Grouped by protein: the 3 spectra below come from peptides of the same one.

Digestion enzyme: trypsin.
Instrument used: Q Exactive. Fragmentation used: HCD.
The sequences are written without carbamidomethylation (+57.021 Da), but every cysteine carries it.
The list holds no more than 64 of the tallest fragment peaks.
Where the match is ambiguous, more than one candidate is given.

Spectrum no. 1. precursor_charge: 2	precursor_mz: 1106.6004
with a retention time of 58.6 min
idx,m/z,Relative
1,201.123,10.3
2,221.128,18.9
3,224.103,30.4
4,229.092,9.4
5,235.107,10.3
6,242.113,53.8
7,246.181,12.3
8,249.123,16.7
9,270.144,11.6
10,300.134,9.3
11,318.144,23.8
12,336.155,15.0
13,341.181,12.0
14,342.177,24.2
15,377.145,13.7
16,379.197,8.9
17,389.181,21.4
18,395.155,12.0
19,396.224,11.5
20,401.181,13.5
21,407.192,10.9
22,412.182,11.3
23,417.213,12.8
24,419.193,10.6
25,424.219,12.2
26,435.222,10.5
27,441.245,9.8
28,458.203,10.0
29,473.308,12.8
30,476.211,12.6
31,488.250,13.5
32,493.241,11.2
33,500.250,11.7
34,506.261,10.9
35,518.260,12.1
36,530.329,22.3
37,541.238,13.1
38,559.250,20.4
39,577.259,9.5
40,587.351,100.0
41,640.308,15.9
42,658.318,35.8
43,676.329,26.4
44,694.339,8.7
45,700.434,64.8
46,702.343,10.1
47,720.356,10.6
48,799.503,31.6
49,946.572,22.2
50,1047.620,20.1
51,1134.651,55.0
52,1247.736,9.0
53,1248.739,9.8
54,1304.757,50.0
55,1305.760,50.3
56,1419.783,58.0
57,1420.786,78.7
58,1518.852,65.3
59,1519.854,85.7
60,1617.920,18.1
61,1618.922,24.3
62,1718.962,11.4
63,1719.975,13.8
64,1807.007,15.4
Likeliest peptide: GTTFSTVVDGLSTFVIGGNLVK (confidence 99%)
Fragment annotation:
internal TV 201.12
internal TF-CO 221.13
internal GGN 229.09
internal FS 235.11
b3-H2O 242.11
y2 246.18
internal TF 249.12
internal TFS-H2O 318.14
internal TFS 336.16
internal IGGN 342.18
a4 379.20
b4-H2O 389.18
b4 407.19
internal FSTV 435.22
y4 473.31
b5-H2O 476.21
y5 530.33
b6-H2O 577.26
y6 587.35
b7-H2O 676.33
b7 694.34
y7 700.43
y8 799.50
y9 946.57
y10 1047.62
y11 1134.65
y12 1247.74
y12 M+1 1248.74
y13 1304.76
y13 M+1 1305.76
y14 1419.78
y14 M+1 1420.79
y15 1518.85
y15 M+1 1519.85
y16 1617.92
y16 M+1 1618.92
y17 1718.96
y17 M+1 1719.98

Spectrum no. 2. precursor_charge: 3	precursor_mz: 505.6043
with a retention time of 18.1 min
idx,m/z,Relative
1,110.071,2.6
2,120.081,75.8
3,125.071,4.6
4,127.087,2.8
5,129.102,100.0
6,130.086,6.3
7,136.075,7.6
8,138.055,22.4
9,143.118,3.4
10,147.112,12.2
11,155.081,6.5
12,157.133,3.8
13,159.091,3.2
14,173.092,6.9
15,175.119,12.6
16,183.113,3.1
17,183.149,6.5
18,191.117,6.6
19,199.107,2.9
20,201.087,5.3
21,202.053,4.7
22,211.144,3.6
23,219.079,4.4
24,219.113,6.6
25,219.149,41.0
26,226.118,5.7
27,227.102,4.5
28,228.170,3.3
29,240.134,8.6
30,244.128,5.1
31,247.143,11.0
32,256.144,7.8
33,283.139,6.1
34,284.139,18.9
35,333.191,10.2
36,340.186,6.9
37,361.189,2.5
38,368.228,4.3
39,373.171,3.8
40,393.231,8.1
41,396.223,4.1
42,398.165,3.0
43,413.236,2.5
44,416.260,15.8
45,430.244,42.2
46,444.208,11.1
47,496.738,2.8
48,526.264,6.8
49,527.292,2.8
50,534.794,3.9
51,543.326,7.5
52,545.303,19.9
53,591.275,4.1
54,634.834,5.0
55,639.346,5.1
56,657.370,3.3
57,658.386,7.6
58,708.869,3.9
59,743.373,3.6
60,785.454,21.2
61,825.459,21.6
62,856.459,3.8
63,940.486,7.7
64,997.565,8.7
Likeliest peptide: VFAEKDPANIPWK (confidence 99%)
Fragment annotation:
imm(F) 120.08
y1-H2O 129.10
y1-NH3 130.09
y1 147.11
imm(W) 159.09
a2 219.15
b2 247.14
internal PAN 283.14
y2 333.19
internal EKD 373.17
internal PANI 396.22
internal DPAN 398.17
y7^2 413.24
y3 430.24
internal AEKD 444.21
y9^2 534.79
y4 543.33
y11^2 634.83
y5 657.37
y7 825.46
y8 940.49

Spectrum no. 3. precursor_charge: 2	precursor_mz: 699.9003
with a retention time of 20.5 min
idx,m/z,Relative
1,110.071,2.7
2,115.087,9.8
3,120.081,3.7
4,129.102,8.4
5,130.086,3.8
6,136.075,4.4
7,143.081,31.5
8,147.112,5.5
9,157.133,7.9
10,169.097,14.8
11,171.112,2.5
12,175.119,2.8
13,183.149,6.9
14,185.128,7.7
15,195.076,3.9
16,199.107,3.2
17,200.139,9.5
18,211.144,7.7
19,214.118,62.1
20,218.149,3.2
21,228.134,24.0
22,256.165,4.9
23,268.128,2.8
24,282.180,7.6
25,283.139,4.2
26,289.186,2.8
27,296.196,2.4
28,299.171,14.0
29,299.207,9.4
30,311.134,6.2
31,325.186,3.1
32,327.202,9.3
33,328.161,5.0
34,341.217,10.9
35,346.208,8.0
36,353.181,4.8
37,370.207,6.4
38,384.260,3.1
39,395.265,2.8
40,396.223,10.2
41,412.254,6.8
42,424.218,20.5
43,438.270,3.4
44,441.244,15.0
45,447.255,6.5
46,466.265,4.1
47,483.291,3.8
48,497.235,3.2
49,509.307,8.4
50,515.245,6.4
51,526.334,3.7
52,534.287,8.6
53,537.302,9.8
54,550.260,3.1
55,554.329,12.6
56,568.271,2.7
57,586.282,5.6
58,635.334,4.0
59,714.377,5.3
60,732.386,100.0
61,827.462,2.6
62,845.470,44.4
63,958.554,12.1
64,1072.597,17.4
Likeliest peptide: AAALNIIPTSTGAAK (confidence 99%)
Fragment annotation:
a2 115.09
y1-H2O 129.10
y1-NH3 130.09
b2 143.08
y1 147.11
internal AL-CO 157.13
internal PT-CO 171.11
internal IP-CO 183.15
internal AL 185.13
internal PT 199.11
y2-H2O 200.14
internal IP 211.14
b3 214.12
y2 218.15
internal LN 228.13
internal AAL 256.17
y3 289.19
internal ALN 299.17
a4 299.21
b4 327.20
internal LNI 341.22
y4 346.21
internal AALN 370.21
internal ALNI 412.25
b5-NH3 424.22
internal NIIP 438.27
b5 441.24
y5 447.26
internal PTSTGA 515.25
a6 526.33
y6 534.29
b6-NH3 537.30
b6 554.33
y7 635.33
y8-H2O 714.38
y8 732.39
y9-H2O 827.46
y9 845.47
y10 958.55
y11 1072.60

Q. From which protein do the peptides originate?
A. Glyceraldehyde-3-phosphate dehydrogenase (gap, B5Y8H9, Coprothermobacter proteolyticus).

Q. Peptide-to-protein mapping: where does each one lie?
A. VFAEKDPANIPWK (74-86), AAALNIIPTSTGAAK (201-215), GTTFSTVVDGLSTFVIGGNLVK (288-309).

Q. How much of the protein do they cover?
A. 50 of the 336 residues, or 15%.